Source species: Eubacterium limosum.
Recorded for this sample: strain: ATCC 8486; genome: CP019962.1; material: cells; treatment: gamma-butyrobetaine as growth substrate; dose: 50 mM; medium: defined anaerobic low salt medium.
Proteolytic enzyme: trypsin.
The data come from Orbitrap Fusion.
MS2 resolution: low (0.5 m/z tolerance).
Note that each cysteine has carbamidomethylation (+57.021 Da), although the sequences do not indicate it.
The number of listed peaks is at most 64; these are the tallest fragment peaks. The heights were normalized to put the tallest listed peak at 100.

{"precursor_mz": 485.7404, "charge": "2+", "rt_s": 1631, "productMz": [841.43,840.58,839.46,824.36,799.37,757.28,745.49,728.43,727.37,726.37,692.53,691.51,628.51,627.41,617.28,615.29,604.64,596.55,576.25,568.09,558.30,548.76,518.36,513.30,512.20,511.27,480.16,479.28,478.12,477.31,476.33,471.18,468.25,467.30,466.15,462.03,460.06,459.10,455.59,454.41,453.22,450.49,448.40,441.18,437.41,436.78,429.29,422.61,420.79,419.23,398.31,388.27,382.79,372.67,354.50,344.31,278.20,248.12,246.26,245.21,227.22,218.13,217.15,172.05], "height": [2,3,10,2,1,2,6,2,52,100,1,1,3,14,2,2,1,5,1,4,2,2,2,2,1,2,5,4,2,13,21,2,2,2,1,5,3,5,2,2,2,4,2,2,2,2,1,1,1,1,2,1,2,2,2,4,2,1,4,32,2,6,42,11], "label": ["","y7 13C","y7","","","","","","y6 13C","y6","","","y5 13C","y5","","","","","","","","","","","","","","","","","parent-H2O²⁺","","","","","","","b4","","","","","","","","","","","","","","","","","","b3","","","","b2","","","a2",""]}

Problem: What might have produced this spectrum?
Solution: MIVDAYMK
How sure: 99%